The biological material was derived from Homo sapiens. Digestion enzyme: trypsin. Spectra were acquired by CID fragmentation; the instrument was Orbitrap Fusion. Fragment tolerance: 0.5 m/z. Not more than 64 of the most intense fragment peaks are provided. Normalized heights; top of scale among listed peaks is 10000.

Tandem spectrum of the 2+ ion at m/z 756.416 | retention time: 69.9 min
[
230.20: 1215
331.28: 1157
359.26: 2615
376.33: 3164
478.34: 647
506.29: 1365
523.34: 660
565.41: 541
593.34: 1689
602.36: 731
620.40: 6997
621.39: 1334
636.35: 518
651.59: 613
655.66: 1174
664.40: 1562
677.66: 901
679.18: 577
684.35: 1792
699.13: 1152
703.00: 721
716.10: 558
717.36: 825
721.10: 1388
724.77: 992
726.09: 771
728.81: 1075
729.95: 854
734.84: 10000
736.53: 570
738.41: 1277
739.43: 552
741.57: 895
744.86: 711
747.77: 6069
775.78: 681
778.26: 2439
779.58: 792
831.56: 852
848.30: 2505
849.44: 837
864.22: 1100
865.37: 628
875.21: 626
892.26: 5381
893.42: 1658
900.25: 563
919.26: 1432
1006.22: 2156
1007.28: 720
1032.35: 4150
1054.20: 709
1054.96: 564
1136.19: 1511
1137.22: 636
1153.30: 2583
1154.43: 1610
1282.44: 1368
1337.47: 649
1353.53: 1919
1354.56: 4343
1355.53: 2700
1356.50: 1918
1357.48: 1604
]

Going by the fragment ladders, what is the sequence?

With m/z 756.416 and charge 2+, the precursor has a neutral mass of 1510.817 Da.

y-ion ladder, read starting at the C-terminus, from H2O plus a proton (19.018):
y1 376.33: +357.31 = K(+229.16)
y2 523.34: +147.01 = F
y3 620.40: +97.06 = P
y5 848.30: +227.90 = possibly D + L/I, or E + V, or M + P, or N + N (order not shown)
y6 919.26: +70.96 = A
y7 1006.22: +86.96 = S
y8 1153.30: +147.08 = F
MH+ - last y ion: 358.52 = E with the terminal +229.16

In the b series, reading runs from the N-terminus and begins at a proton (1.007):
b? 593.34: +592.33 = an open gap
b? 664.40: +71.06 = A
b? 778.26: +113.86 = N
b? 892.26: +114.00 = N
Gap from the last b ion to MH+ - H2O: 601.55 = an open gap

[TMT6plex]-EFSANNPFK[TMT6plex] is the matched peptide, and its calculated mass is 1510.819 Da.

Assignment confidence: 99%
Explained peaks: y1 at 376.33, y2 at 523.34, y3 at 620.40, y5 at 848.30, y6 at 919.26, y7 at 1006.22, y8 at 1153.30, b3 at 593.34, b4 at 664.40, b5 at 778.26, b6 at 892.26, y3-H2O at 602.36, y4-NH3 at 717.36, b6-NH3 at 875.21, a1 at 331.28, a2 at 478.34, a4 at 636.35, b1 or y1-NH3 at 359.26, b2 or y2-NH3 at 506.29, precursor-H2O^2 at 747.77, y3 M+1 at 621.39, y5 M+1 at 849.44, b6 M+1 at 893.42, y7 M+1 at 1007.28, y8 M+1 at 1154.43